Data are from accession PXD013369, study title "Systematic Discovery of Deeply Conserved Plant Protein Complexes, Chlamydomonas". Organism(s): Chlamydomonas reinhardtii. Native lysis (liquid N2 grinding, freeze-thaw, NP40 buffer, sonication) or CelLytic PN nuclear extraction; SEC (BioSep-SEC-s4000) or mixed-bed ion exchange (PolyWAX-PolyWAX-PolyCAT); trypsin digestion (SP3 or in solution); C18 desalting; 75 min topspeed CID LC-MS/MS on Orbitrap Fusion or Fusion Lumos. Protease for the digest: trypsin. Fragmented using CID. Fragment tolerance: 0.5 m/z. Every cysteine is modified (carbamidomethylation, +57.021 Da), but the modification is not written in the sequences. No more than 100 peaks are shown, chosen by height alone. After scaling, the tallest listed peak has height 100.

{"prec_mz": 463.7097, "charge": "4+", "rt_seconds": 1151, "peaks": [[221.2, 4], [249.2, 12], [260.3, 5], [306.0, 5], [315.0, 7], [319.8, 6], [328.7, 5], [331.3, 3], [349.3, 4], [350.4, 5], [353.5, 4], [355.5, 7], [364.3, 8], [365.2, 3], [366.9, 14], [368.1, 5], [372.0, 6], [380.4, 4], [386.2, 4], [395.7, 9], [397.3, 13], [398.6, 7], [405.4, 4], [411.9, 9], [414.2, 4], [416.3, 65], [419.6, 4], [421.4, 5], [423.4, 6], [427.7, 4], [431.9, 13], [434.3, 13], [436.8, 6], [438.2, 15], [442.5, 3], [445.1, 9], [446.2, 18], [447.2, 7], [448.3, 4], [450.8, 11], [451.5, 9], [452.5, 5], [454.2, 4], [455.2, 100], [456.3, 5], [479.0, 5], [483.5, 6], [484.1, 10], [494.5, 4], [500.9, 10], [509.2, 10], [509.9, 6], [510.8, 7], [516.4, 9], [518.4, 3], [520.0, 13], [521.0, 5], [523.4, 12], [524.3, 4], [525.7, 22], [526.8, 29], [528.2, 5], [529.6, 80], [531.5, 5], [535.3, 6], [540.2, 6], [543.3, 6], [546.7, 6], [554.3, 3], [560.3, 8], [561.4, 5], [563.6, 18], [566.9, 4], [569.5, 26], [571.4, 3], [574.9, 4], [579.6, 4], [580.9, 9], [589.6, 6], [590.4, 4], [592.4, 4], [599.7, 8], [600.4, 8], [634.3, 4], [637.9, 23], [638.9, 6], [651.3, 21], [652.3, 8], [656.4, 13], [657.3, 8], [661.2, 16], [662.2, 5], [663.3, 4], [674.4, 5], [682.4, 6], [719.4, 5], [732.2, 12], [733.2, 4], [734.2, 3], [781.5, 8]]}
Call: EHHHICFGCNYHLK - high
Chemical formula: C81H114N26O21S2 | Cleavages seen: 7 of 13 | Protein match: CoA carboxyltransferase N-terminal domain-containing protein (CHLRE_12g484000v5, A0A2K3D1L8) | Location: 86-99 | Observed mass: 1850.810 Da
Ions assigned: 260.3 [y2]; 397.3 [y3]; 560.3 [y4]; 674.4 [y5]; 446.2 [y7++]; 520.0 [y8++]; 529.6 [y12+++]; 500.9 [b8-H2O++]; 580.9 [b9-H2O++]; 637.9 [b10-H2O++]; 656.4 [y10++ or y5-H2O]